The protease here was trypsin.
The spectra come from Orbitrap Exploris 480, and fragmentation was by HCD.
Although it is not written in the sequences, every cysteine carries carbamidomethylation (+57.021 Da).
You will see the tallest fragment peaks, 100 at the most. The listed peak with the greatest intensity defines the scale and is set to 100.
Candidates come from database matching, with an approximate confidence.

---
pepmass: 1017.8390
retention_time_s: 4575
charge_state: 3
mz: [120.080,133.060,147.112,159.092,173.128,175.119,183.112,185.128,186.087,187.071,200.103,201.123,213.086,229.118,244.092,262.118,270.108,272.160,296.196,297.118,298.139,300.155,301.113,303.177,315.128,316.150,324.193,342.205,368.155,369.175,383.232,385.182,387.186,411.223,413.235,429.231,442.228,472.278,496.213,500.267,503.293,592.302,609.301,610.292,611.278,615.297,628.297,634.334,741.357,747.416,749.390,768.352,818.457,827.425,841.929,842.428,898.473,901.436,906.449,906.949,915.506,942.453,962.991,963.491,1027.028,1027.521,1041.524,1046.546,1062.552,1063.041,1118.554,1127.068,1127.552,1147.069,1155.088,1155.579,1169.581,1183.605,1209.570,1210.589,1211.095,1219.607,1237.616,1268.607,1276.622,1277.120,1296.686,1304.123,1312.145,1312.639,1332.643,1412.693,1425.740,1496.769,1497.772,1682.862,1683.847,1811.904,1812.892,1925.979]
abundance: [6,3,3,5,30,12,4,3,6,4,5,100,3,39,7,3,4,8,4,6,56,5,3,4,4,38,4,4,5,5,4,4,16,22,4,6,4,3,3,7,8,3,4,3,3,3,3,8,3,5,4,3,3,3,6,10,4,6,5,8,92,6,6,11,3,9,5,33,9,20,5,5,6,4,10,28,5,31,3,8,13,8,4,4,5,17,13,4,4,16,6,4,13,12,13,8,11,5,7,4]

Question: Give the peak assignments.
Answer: 175.119 -> y1 +R, 303.177 -> y2 +Q, 503.293 -> y4 +SI, 634.334 -> y5 +M, 747.416 -> y6 +L, 818.457 -> y7 +A, 915.506 -> y8 +P, 1046.546 -> y9 +M, 1183.605 -> y10 +H, 592.302 -> y10++, 1296.686 -> y11 +L, 1425.740 -> y12 +E, 1496.769 -> y13 +A, 1682.862 -> y14 +W, 841.929 -> y14++, 1811.904 -> y15 +E, 906.449 -> y15++, 962.991 -> y16++ +L, 1027.028 -> y17++ +Q, 1155.088 -> y20++ +GQA, 1276.622 -> y22++ +DQ, 1312.145 -> y23++ +A, 229.118 -> b2 +DI, 316.150 -> b3 +S, 429.231 -> b4 +L, 500.267 -> b5 +A, 615.297 -> b6 +D, 898.473 -> y8-NH3, 1210.589 -> y21-NH3++, 298.139 -> b3-H2O, 411.223 -> b4-H2O, 201.123 -> a2, 472.278 -> a5, 185.128 -> int(LA), 186.087 -> int(QG), 187.071 -> int(AD), 200.103 -> int(QA), 244.092 -> int(DQ), 272.160 -> int(SLA), 300.155 -> int(LAD), 301.113 -> int(DQG), 315.128 -> int(ADQ), 385.182 -> int(QGQA), 387.186 -> int(SLAD), 442.228 -> int(AQLE), 159.092 -> Imm-W, 842.428 -> y14++ M+1, 906.949 -> y15++ M+1, 963.491 -> y16++ M+1, 1211.095 -> y21-NH3++ M+1, 1497.772 -> y13 M+1, 1812.892 -> y15 M+1

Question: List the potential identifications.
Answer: DISLADQGQAQLEWAELHMPALMSIQR
How sure: very high

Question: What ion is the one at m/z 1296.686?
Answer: The signal at m/z 1296.686 corresponds to y11, namely the last 11 residues (LHMPALMSIQR), charge 1+.

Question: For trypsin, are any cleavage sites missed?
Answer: No, none.

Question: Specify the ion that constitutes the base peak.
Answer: m/z: 201.123 | Ion: a2 | Description: the first 2 residues (DI), charge 1+, minus CO